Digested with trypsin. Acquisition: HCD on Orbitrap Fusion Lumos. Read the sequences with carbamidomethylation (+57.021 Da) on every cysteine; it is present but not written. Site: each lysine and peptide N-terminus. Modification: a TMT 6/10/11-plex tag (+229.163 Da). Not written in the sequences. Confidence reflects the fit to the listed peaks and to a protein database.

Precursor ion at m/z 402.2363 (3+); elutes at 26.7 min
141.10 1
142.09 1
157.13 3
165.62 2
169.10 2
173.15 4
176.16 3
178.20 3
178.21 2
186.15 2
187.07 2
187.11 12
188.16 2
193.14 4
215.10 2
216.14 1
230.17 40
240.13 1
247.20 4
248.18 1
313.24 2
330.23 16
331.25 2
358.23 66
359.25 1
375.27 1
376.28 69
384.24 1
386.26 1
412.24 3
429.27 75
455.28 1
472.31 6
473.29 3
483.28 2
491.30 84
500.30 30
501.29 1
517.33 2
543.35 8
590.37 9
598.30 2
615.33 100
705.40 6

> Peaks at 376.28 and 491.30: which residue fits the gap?
Peak-to-peak difference 115.02; matches aspartate (D), residue mass 115.03.

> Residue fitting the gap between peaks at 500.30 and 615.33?
The gap comes to 115.03. The residue that fits is aspartate (D), residue mass 115.03.

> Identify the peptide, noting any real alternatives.
QAADVDK, high

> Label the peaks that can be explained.
187.07: AD internal
187.11: DV-28 internal
215.10: DV internal
230.17: tag ion
330.23: a1
358.23: b1
359.25: y1-17
376.28: y1
412.24: b2-17
429.27: b2
472.31: a3
473.29: y2-18
483.28: b3-17
491.30: y2
500.30: b3
590.37: y3
598.30: b4-17
615.33: b4
705.40: y4